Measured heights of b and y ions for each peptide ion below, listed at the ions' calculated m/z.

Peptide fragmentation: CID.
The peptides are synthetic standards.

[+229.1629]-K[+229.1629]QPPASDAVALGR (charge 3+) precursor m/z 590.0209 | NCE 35
175.119	5	y1
232.140	4	y2
294.218	26	b1²⁺
345.224	17	y3
358.247	93	b2²⁺
406.773	24	b3²⁺
416.262	11	y4
430.235	7	y9²⁺
455.300	2	b4²⁺
478.762	12	y10²⁺
490.818	29	b5²⁺
515.330	11	y5
527.288	100	y11²⁺
534.334	18	b6²⁺
586.367	31	y6
587.428	4	b1
591.848	4	b7²⁺
627.366	62	b8²⁺
676.901	61	b9²⁺
701.394	7	y7
712.419	63	b10²⁺
715.487	44	b2
768.961	20	b11²⁺
788.426	19	y8
797.472	31	b12²⁺
859.463	7	y9
956.516	29	y10
1053.569	44	y11
1181.627	4	y12
1182.688	2	b7

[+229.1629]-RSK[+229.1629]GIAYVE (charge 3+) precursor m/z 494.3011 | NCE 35
148.060	5	y1
193.639	3	b1²⁺
237.155	5	b2²⁺
247.129	8	y2
386.271	8	b1
410.192	14	y3
415.784	22	b3²⁺
444.295	8	b4²⁺
473.303	54	b2
500.837	8	b5²⁺
536.356	49	b6²⁺
594.313	3	y5
617.887	100	b7²⁺
667.421	49	b8²⁺
830.561	8	b3

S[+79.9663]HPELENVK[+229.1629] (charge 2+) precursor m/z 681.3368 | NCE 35
266.084	1	b4²⁺
305.065	38	b2
322.626	1	b5²⁺
359.718	3	y4²⁺
376.276	53	y1
387.147	2	b6²⁺
402.117	5	b3
416.260	3	y5²⁺
444.168	3	b7²⁺
475.344	18	y2
480.782	9	y6²⁺
493.703	4	b8²⁺
529.308	40	y7²⁺
531.160	11	b4
589.387	50	y3
597.838	14	y8²⁺
644.244	19	b5
718.430	32	y4
773.287	15	b6
831.514	25	y5
887.329	7	b7
960.556	17	y6
986.398	12	b8
1057.609	100	y7